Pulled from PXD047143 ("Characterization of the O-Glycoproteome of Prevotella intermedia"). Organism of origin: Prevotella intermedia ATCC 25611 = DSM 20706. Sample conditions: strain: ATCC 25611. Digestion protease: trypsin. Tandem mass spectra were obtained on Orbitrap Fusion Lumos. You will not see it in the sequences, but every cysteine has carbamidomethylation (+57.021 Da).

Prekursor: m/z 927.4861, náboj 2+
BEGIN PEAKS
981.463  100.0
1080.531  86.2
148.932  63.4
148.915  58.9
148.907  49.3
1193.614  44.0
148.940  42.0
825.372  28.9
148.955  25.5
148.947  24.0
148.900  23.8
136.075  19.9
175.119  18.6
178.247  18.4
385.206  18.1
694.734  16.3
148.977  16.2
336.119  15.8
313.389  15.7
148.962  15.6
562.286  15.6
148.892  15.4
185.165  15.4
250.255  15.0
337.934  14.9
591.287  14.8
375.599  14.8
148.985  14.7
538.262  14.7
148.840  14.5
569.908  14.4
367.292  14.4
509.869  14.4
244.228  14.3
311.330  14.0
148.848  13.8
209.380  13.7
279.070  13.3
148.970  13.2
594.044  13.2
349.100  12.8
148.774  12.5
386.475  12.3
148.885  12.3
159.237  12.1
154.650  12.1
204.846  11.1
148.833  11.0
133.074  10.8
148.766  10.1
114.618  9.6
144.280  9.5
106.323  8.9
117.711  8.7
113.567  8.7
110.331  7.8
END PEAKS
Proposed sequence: VLGDYLIVGVTADTFDR, 0.90
Modifications: none
Theoretical neutral mass: 1852.9571 Da
Mass error: +0.3 ppm
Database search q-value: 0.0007
From protein: Glycerol-3-phosphate cytidylyltransferase (CTM46_01315, A0A2D3LIK9)
Position in protein: 26-42
Species: Prevotella intermedia
Measured neutral mass: 1852.958 Da
Residues whose order the peaks leave open: V1-D4, Y5-L6, G9-V10, T11-D13, T14-D16
Assigned peaks: 175.119 y1 +R, 538.262 y4 +TFD, 825.372 y7 +TAD, 981.463 y9 +GV, 1080.531 y10 +V, 1193.614 y11 +I, 385.206 b4, 185.165 a2, 336.119 GDY internal, 136.075 imm(Y)